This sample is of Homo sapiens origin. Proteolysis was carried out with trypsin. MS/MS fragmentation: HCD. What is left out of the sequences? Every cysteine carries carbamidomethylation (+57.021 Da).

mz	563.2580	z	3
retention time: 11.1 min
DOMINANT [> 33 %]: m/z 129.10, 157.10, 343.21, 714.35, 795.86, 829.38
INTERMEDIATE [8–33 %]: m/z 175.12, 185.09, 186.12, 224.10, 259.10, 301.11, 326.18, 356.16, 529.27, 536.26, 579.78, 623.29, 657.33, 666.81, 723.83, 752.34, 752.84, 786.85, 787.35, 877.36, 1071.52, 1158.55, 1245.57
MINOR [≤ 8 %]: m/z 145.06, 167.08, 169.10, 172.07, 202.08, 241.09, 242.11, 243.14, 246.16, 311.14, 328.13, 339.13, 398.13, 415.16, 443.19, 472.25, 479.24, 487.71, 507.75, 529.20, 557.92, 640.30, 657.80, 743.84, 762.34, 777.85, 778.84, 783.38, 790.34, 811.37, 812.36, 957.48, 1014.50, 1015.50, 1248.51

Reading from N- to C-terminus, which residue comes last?
Residue: arginine (R).

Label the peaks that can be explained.
145.06 → int. SG
157.10 → a2
167.08 → b2-H2O
169.10 → int. PA
172.07 → int. GN
175.12 → y1
185.09 → b2
186.12 → int. GK
202.08 → int. NS
224.10 → b3-H2O
241.09 → int. SGN-H2O
242.11 → b3
243.14 → int. GGK
246.16 → y2
259.10 → int. SGN
301.11 → int. N[Deamidated]GQ
326.18 → y3-NH3
339.13 → b4-NH3
343.21 → y3
356.16 → b4
443.19 → b5
472.25 → y4
479.24 → y9²⁺
487.71 → b11²⁺
507.75 → y10²⁺
529.27 → y5
536.26 → y11²⁺
579.78 → y12²⁺
623.29 → y13²⁺
657.33 → y6
657.80 → y14-H2O²⁺
666.81 → y14²⁺
714.35 → y7
723.83 → y15²⁺
752.34 → y16²⁺
752.84 → y16²⁺ 13C
786.85 → y17-H2O²⁺
787.35 → y17-NH3²⁺
795.86 → y17²⁺
811.37 → y8-H2O
812.36 → y8-NH3
829.38 → y8
957.48 → y9
1014.50 → y10
1015.50 → y10 13C
1071.52 → y11
1158.55 → y12
1245.57 → y13

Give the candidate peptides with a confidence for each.
PSGNSSSGGKN[Deamidated]GQGEPAR (confidence 99%)

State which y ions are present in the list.
y1, y2, y3, y4, y5, y6, y7, y8, y9, y10, y11, y12, y13, y14, y15, y16 and y17.

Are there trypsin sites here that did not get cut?
1; cleavage was missed after K10.